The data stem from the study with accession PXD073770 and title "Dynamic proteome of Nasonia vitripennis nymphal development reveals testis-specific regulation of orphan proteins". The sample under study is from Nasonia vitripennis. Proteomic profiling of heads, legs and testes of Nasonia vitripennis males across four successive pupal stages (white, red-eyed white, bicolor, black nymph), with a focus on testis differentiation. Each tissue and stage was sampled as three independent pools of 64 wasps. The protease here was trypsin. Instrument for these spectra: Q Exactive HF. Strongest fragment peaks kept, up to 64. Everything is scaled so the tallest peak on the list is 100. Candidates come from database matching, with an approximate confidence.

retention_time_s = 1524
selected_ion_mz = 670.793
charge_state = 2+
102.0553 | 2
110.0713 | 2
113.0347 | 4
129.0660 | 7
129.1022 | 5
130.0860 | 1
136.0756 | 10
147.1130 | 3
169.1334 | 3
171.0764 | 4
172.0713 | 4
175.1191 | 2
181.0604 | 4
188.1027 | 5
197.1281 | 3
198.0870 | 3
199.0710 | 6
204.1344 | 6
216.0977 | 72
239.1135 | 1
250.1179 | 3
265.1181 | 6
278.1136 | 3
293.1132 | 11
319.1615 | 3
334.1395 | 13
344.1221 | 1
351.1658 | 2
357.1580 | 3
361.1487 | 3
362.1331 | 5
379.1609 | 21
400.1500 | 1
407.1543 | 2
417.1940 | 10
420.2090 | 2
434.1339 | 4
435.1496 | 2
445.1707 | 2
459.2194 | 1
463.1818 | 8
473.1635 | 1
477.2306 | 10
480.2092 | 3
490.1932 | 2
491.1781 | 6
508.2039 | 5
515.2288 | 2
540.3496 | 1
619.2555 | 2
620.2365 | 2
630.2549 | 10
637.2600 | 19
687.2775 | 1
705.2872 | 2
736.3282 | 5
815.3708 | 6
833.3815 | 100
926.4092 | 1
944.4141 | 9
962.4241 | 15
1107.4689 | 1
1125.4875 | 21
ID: TNYEPVC[Carbamidomethyl]GTDGK
Confidence in the match: very strong, 99%
Lower-ranked matches: none in contention
Modifications: carbamidomethylation on C7
Order taken from the database: T1-N2
Identified fragments:
102.0553,imm. E
129.1022,y1-H2O+
130.0860,y1-NH3+
136.0756,imm. Y
147.1130,y1+
169.1334,internal PV-CO
188.1027,a2+
197.1281,internal PV
198.0870,b2-H2O+
199.0710,b2-NH3+
204.1344,y2+
216.0977,b2+
250.1179,internal NY-CO
265.1181,internal YE-CO
278.1136,internal NY
293.1132,internal YE
319.1615,y3+
351.1658,a3+
357.1580,internal PVC[Carbamidomethyl]
361.1487,b3-H2O+
362.1331,b3-NH3+
379.1609,b3+
407.1543,internal NYE
417.1940,y8++
420.2090,y4+
434.1339,internal C[Carbamidomethyl]GTD
459.2194,y5-H2O+
477.2306,y5+
480.2092,a4+
490.1932,b4-H2O+
491.1781,b4-NH3+
508.2039,b4+
515.2288,internal PVC[Carbamidomethyl]GT
619.2555,y6-H2O+
620.2365,y6-NH3+
630.2549,internal PVC[Carbamidomethyl]GTD
637.2600,y6+
736.3282,y7+
815.3708,y8-H2O+
833.3815,y8+
944.4141,y9-H2O+
962.4241,y9+
1107.4689,y10-H2O+
1125.4875,y10+